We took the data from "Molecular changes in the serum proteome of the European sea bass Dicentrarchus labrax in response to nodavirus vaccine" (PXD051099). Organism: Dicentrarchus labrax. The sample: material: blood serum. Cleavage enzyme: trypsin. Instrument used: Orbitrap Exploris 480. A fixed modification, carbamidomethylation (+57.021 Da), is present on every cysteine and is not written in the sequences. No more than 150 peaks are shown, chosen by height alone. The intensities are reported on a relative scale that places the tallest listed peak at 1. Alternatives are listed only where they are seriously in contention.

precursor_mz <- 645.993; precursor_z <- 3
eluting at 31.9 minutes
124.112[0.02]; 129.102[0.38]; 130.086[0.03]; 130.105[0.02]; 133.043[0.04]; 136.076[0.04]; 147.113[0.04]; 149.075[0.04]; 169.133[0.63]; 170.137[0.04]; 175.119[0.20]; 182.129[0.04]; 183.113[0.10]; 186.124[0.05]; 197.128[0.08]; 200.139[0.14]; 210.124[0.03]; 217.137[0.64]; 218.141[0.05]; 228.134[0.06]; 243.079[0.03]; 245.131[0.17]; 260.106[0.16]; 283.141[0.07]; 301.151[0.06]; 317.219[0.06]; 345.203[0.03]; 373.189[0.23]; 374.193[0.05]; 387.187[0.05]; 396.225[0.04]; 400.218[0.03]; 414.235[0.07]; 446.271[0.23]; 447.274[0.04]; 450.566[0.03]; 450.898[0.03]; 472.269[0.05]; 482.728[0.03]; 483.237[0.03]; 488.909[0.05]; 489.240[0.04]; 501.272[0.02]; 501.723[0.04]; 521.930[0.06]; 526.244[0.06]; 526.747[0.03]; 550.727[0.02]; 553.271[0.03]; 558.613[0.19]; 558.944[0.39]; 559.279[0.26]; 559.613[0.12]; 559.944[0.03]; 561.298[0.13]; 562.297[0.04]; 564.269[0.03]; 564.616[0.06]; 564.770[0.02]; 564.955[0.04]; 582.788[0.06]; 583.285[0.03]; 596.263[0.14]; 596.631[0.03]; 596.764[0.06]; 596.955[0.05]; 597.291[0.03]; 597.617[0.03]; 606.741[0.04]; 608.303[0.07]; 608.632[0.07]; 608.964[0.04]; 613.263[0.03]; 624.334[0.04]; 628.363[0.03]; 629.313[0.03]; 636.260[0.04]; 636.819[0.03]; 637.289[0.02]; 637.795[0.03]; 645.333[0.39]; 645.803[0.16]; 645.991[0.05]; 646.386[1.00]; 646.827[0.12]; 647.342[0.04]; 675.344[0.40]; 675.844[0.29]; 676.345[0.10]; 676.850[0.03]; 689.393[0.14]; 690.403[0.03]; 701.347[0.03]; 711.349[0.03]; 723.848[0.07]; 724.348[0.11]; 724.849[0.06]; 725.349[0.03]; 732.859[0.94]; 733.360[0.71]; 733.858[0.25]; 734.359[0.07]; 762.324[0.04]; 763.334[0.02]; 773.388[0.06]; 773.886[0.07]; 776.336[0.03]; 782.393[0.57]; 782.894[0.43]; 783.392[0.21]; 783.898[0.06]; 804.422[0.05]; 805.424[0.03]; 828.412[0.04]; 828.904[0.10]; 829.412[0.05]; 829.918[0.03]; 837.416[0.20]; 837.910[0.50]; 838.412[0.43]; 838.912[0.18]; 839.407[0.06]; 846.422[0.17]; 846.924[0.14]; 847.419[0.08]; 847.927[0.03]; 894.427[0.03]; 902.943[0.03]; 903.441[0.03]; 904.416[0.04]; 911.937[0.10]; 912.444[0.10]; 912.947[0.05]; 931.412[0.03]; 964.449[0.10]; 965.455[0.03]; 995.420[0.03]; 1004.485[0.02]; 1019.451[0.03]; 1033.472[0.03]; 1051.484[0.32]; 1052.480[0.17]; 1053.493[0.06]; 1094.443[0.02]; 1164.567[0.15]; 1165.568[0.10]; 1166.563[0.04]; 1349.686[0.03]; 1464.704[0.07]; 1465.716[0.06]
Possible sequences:
1. LMQVN(deam)GKLSCDKDATVR | 99%
Mods: deamidation on N5
Theoretical neutral mass: 1934.9554 Da
Intensity explained: 63%
Cleavages seen: 13 of 16
Taxon: Dicentrarchus labrax
Peak labels: 175.119 [y1], 446.271 [y4], 561.298 [y5], 689.393 [y6], 345.203 [y6^2], 804.422 [y7], 964.449 [y8], 482.728 [y8^2], 1051.484 [y9], 526.244 [y9^2], 1164.567 [y10], 582.788 [y10^2], 1349.686 [y12], 675.344 [y12^2], 1464.704 [y13], 732.859 [y13^2], 782.393 [y14^2], 521.930 [y14^3], 846.422 [y15^2], 564.616 [y15^3], 911.937 [y16^2], 245.131 [b2], 373.189 [b3], 1033.472 [y9-H2O], 723.848 [y13-H2O^2], 724.348 [y13-NH3^2], 773.388 [y14-H2O^2], 773.886 [y14-NH3^2], 837.416 [y15-H2O^2], 837.910 [y15-NH3^2], 902.943 [y16-H2O^2], 217.137 [a2], 645.991 [precursor^3], 186.124 [internal-GK], 200.139 [internal-QV-CO], 228.134 [internal-QV], 260.106 [internal-MQ], 301.151 [internal-N(deam)GK], 387.187 [internal-DATV], 400.218 [internal-VN(deam)GK], 414.235 [internal-N(deam)GKL], 133.043 [immonium C(cam)], 218.141 [a2 iso1], 374.193 [b3 iso1], 447.274 [y4 iso1], 526.747 [y9^2 iso1], 562.297 [y5 iso1], 564.955 [y15^3 iso1], 583.285 [y10^2 iso1], 675.844 [y12^2 iso1], 676.345 [y12^2 iso2], 676.850 [y12^2 iso3], 724.849 [y13-NH3^2 iso1], 725.349 [y13-NH3^2 iso2], 733.360 [y13^2 iso1], 733.858 [y13^2 iso2], 734.359 [y13^2 iso3], 782.894 [y14^2 iso1], 783.392 [y14^2 iso2], 783.898 [y14^2 iso3], 805.424 [y7 iso1], 838.412 [y15-NH3^2 iso1], 838.912 [y15-NH3^2 iso2], 839.407 [y15-NH3^2 iso3], 846.924 [y15^2 iso1], 847.419 [y15^2 iso2], 847.927 [y15^2 iso3], 903.441 [y16-H2O^2 iso1], 912.444 [y16^2 iso1], 912.947 [y16^2 iso2], 965.455 [y8 iso1], 1052.480 [y9 iso1], 1165.568 [y10 iso1], 1166.563 [y10 iso2], 1465.716 [y13 iso1]